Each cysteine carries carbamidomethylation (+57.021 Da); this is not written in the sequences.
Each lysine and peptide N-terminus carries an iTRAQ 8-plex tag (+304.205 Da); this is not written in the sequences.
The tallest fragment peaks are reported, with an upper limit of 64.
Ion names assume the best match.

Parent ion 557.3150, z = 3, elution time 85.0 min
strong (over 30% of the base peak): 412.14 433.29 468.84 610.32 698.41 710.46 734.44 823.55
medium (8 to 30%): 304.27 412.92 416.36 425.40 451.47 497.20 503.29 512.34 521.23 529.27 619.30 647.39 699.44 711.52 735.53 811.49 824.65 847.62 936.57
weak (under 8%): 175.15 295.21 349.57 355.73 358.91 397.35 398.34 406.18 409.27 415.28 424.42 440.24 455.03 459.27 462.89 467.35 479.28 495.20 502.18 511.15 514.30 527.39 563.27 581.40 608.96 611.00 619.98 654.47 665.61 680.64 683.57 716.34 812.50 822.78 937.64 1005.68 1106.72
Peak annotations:
mz,ion
468.84,b5++
734.44,y6
823.55,b4
710.46,b3
433.29,y3
610.32,b8-H2O++
304.27,y2
647.39,y5
512.34,b6++
824.65,b4 13C
503.29,b6-H2O++
936.57,b5
847.62,y7
619.30,b8++
735.53,y6 13C
711.52,b3 13C
529.27,y4-NH3
1005.68,b6-H2O
581.40,b2
175.15,y1
440.24,a1
1106.72,b7-H2O
937.64,b5 13C
424.42,y7++
Best candidate: YLELISTIEER (99%)
Mods: only the fixed ones | Share of listed intensity explained: 60% | Backbone bonds with an ion: 8 of 10 | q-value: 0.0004 | Measured neutral mass: 1668.923 Da | Order taken from the database: Y1-L2, T7-I8

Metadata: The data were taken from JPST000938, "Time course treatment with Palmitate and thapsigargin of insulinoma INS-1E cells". The origin of the sample is Rattus rattus. Experimental condition: material: INS-1E insulinoma cells; strain: INS-1E. Proteins were proteolysed with trypsin. How were the spectra acquired? On LTQ Orbitrap Velos, using CID. Fragments were measured at unit resolution, so match them within 0.5 m/z.